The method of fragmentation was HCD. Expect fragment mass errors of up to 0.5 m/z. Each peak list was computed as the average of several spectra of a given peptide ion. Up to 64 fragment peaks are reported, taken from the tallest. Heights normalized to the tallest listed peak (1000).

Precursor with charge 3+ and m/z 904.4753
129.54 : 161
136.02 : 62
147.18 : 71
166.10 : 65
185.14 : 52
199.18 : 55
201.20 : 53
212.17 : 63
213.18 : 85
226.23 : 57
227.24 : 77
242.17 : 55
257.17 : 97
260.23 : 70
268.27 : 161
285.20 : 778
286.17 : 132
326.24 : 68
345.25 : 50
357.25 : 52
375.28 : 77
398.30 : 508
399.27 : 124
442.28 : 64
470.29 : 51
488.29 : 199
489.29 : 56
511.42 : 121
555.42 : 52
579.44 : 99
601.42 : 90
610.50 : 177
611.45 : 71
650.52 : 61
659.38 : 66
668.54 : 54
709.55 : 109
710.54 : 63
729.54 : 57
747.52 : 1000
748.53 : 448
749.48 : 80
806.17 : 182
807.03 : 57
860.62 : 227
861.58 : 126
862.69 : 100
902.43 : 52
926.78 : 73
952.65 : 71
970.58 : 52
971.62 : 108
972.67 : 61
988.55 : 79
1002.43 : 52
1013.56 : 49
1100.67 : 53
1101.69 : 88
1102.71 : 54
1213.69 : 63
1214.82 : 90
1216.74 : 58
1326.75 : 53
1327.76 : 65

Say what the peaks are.
- y1, 147.18
- y2, 260.23
- y3, 375.28
- y5, 579.44
- y6, 650.52
- y7, 747.52
- y8, 860.62
- y9, 988.55
- y10, 1101.69
- y11, 1216.74
- b2, 285.20
- b3, 398.30
- b4, 511.42
- b5, 610.50
- b6, 709.55
- b8, 952.65
- b14^2, 806.17
- b16^2, 926.78
- y3-H2O, 357.25
- y7-H2O, 729.54
- y9-H2O, 970.58
- y9-NH3, 971.62
- y12-H2O, 1327.76
- a2, 257.17
- b3 iso1, 399.27
- b5 iso1, 611.45
- b6 iso1, 710.54
- y8 iso1, 861.58
- y9-NH3 iso1, 972.67
- y10 iso1, 1102.71

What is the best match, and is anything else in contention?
{"FHIIVVKDPDMAEDLQIPAGFDLK": 0.99}

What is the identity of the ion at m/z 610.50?
Peak m/z 610.50 -> b5: the first 5 residues (FHIIV), charge 1+.